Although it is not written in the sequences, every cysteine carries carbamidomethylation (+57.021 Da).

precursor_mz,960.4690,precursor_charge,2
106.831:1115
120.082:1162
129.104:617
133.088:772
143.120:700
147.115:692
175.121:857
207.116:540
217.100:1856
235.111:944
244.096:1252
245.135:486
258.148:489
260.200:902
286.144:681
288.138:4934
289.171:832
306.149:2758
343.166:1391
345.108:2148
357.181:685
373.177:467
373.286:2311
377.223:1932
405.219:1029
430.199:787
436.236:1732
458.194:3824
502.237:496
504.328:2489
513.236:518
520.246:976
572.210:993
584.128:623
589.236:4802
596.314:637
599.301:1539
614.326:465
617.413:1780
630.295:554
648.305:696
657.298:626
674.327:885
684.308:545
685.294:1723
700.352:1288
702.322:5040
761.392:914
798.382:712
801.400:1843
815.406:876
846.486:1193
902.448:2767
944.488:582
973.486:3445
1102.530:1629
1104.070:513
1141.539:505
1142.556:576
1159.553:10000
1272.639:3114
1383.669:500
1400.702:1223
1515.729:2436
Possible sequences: {"FSAVDQLGEATTTYFNR": "fairly confident"}
Mods: none
Chemical formula: C85H126N22O29
Intensity explained: 58%
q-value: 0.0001
Source protein: Fe-S cluster assembly protein SufD (sufD, A0A5F0MEG0)
Position in protein: 223-239
Precursor neutral mass: 1918.923 Da
Interpreted peaks:
106.831:1115 <?>
120.082:1162 <immonium F>
129.104:617 <?>
133.088:772 <?>
143.120:700 <?>
147.115:692 <?>
175.121:857 <y1>
207.116:540 <a2>
217.100:1856 <b2-18>
235.111:944 <b2>
244.096:1252 <internal DQ>
245.135:486 <?>
258.148:489 <internal SAV>
260.200:902 <?>
286.144:681 <internal AVD>
288.138:4934 <b3-18>
289.171:832 <?>
306.149:2758 <b3>
343.166:1391 <internal VDQ>
345.108:2148 <?>
357.181:685 <internal DQL>
373.177:467 <internal SAVD>
373.286:2311 <?>
377.223:1932 <a4>
405.219:1029 <b4>
430.199:787 <?>
436.236:1732 <y3>
458.194:3824 <?>
502.237:496 <b5-18>
504.328:2489 <?>
513.236:518 <?>
520.246:976 <b5>
572.210:993 <?>
584.128:623 <?>
589.236:4802 <?>
596.314:637 <?>
599.301:1539 <y4>
614.326:465 <?>
617.413:1780 <?>
630.295:554 <b6-18>
648.305:696 <b6>
657.298:626 <?>
674.327:885 <?>
684.308:545 <?>
685.294:1723 <?>
700.352:1288 <y5>
702.322:5040 <?>
761.392:914 <b7>
798.382:712 <?>
801.400:1843 <y6>
815.406:876 <?>
846.486:1193 <?>
902.448:2767 <y7>
944.488:582 <?>
973.486:3445 <y8>
1102.530:1629 <y9>
1104.070:513 <?>
1141.539:505 <y10-18>
1142.556:576 <?>
1159.553:10000 <y10>
1272.639:3114 <y11>
1383.669:500 <y12-17>
1400.702:1223 <y12>
1515.729:2436 <y13>

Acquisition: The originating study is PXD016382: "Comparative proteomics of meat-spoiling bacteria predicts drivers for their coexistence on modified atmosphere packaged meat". The digestion used trypsin. Precursors were fragmented using HCD; instrument: Q Exactive HF-X.